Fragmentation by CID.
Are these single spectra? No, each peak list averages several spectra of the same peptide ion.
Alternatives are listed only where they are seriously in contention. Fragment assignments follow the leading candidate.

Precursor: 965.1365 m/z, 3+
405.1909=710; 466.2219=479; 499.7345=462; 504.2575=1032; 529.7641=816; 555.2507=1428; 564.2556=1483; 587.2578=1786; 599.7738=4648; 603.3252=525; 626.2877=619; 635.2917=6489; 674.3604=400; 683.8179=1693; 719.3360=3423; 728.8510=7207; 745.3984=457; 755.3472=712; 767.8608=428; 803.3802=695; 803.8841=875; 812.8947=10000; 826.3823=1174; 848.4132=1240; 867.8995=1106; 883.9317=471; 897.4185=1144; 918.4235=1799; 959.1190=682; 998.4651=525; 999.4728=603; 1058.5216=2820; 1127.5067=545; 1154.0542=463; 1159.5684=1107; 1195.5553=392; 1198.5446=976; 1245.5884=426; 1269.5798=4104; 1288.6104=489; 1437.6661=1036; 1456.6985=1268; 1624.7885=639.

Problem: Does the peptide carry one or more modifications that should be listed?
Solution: No, there is none to report.

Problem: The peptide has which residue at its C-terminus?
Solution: Lysine, symbol K.

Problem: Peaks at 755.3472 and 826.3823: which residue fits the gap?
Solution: A difference of 71.0351 is observed; it matches alanine (A), residue mass 71.0371.

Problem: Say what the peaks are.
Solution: 405.1909 (y3); 466.2219 (internal-PAPAE); 499.7345 (b10 2+); 504.2575 (y4); 529.7641 (y10 2+); 555.2507 (b11-H2O 2+); 564.2556 (b11 2+); 587.2578 (b5); 599.7738 (b12 2+); 603.3252 (y5); 626.2877 (b13-H2O 2+); 635.2917 (b13 2+); 674.3604 (y6); 683.8179 (b14 2+); 719.3360 (b15 2+); 728.8510 (y14 2+); 745.3984 (y7); 755.3472 (b7); 767.8608 (b16 2+); 803.3802 (b17 2+); 803.8841 (y16-H2O 2+); 812.8947 (y16 2+); 826.3823 (b8); 848.4132 (y17 2+); 867.8995 (b18 2+); 883.9317 (y18 2+); 897.4185 (b9); 918.4235 (b19 2+); 959.1190 (precursor-H2O 3+); 998.4651 (b10); 999.4728 (b10 iso1); 1058.5216 (y10); 1127.5067 (b11); 1154.0542 (y24 2+); 1159.5684 (y11); 1195.5553 (b25 2+); 1198.5446 (b12); 1245.5884 (y26-NH3 2+); 1269.5798 (b13); 1288.6104 (y12); 1437.6661 (b15); 1456.6985 (y14); 1624.7885 (y16)

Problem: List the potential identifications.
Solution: KEEAEPAAATEAAPAPAETPSEAAVVEEK, almost certain

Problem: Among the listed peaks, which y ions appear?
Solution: y3, y4, y5, y6, y7, y10, y11, y12, y14, y16, y17, y18 and y24.